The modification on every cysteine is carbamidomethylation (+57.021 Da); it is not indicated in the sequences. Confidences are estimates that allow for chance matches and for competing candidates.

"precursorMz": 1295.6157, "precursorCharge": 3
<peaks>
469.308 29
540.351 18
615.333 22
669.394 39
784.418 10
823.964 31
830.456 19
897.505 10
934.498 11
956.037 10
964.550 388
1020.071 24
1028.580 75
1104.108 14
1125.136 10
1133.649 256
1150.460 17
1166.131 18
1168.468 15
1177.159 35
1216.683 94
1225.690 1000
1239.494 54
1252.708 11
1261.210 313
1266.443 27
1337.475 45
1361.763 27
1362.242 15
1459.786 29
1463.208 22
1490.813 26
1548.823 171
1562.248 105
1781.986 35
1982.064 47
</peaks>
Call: LLEDS[+79.9663]DS[+79.9663]EDEAAPSPLQPALRPNPTAILDEAPKPK
Certainty: 0.90
PTMs: phosphorylation on S5 and phosphorylation on S7; Theoretical neutral mass: 3883.8170 Da; Error: +2.1 ppm; Share of listed intensity explained: 79%; Backbone bonds with an ion: 13 of 34; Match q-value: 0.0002; Species: Homo sapiens; Observed mass: 3883.825 Da; Order taken from the database: L1-A11, P15-L16, P18-L20, P22-I27, P32-K35
Marked peaks:
y4 469.308
y5 540.351
y6 669.394
y7 784.418
y15++ 823.964
y8 897.505
y18-NH3++ 956.037
y18++ 964.550
y19-NH3++ 1020.071
y19++ 1028.580
y21-NH3++ 1125.136
y21++ 1133.649
y22++ 1177.159
y23-H2O++ 1216.683
y23++ 1225.690
y24++ 1261.210
b11-H3PO4 1266.443
b12-H3PO4 1337.475
y14 1490.813

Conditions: The material is from Homo sapiens. This study builds and validates an enrichment method, Response Marker Enrichment Analysis, for inferring the effects of drugs on cancer cells from proteomics data. In this phosphoproteomics set, three acute myeloid leukaemia cell lines (P31/FUJ, MV4-11, HL-60) were treated with cytarabine for 2, 6 or 24 hours or left as controls, in triplicate, to build compound activity marker signatures. Sample conditions: strain: P31/FUJ; material: acute myeloid leukaemia cell line cells; health: acute myeloid leukaemia; treatment: cytarabine; dose: 2 µM; time: 24 h; extract: phosphopeptide enrichment (TiO2). Digest: trypsin. Run on Q Exactive.